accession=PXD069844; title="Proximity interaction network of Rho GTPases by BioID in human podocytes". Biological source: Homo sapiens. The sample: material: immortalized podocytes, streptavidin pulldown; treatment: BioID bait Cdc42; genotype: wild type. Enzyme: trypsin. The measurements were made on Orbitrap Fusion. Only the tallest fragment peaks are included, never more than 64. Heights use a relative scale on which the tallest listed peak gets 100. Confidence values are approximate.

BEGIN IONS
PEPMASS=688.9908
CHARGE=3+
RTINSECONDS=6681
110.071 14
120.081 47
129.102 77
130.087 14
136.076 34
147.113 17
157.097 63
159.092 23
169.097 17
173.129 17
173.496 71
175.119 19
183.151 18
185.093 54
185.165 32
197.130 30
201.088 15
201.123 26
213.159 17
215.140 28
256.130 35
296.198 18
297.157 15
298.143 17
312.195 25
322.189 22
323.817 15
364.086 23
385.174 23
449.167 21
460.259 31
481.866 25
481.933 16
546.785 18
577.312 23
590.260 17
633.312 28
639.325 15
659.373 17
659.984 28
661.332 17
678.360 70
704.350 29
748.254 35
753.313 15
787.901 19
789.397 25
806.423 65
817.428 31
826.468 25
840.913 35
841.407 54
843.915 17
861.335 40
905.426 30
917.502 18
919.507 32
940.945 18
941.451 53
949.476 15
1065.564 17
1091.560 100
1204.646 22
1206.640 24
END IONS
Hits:
1) SPAESC[Carboxymethyl]DLLGDIQTC[Carboxymethyl]IRK | 99%
Molecular formula: C84H141N23O33S2; Precursor error: +0.1 ppm; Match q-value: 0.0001; Protein's organism: Homo sapiens; Observed mass: 2063.951 Da
Identified fragments:
m/z 129.102: y1-H2O+
m/z 130.087: y1-NH3+
m/z 147.113: y1+
m/z 157.097: a2+
m/z 169.097: internal-PA
m/z 185.093: b2+
m/z 201.088: internal-AE
m/z 256.130: b3+
m/z 298.143: internal-PAE
m/z 364.086: internal-SC[Carboxymethyl]D
m/z 385.174: b4+
m/z 460.259: y7++
m/z 577.312: y4+
m/z 659.373: y11++
m/z 659.984: y17+++
m/z 661.332: y5-NH3+
m/z 678.360: y5+
m/z 748.254: b7+
m/z 789.397: y6-NH3+
m/z 806.423: y6+
m/z 840.913: y14++
m/z 841.407: y14++ isotope
m/z 861.335: b8+
m/z 905.426: y15++
m/z 919.507: y7+
m/z 940.945: y16++
m/z 1091.560: y9+
m/z 1204.646: y10+